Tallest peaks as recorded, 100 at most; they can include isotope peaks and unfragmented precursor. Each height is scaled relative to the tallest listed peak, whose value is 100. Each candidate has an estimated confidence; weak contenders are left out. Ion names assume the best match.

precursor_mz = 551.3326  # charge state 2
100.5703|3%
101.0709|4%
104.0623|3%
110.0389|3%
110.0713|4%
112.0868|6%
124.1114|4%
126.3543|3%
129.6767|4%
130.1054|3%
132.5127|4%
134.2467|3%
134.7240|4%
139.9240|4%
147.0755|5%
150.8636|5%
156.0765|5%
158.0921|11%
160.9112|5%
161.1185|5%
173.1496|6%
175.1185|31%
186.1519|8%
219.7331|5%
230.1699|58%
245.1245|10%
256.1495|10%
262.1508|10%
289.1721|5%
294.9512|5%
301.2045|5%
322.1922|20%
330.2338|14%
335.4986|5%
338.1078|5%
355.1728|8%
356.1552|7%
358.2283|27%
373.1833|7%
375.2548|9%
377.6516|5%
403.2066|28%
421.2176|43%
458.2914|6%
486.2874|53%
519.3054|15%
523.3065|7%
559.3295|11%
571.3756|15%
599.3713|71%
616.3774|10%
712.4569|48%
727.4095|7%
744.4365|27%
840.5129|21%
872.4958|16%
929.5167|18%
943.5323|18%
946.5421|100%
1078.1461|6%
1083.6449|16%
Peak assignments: 175.1185 (y1 +R), 262.1508 (y2 +S), 616.3774 (y5 +LLQ), 744.4365 (y6 +Q), 358.2283 (b1 +(+229.16)-Q), 486.2874 (b2 +Q), 599.3713 (b3 +L), 712.4569 (b4 +L), 840.5129 (b5 +Q), 158.0921 (y1-NH3), 245.1245 (y2-NH3), 373.1833 (y3-NH3), 727.4095 (y6-NH3), 330.2338 (a1), 458.2914 (a2), 571.3756 (a3), 101.0709 (Imm-Q), 112.0868 (Imm-R-NH3), 230.1699 (whole tag)
Assignment: (+229.16)-QQLLQSR (prob. 99%)
Mods: a TMT 6/10/11-plex tag on the N-terminus
Chemical formula: C44[13C]4H85N14[15N]O14
Observed mass: 1100.651 Da

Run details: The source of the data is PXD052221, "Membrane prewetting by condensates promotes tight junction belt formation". The sample was taken from Canis lupus familiaris. Experimental condition: strain: MDCK-II. Protease used: trypsin. Which instrument? Orbitrap Fusion Lumos.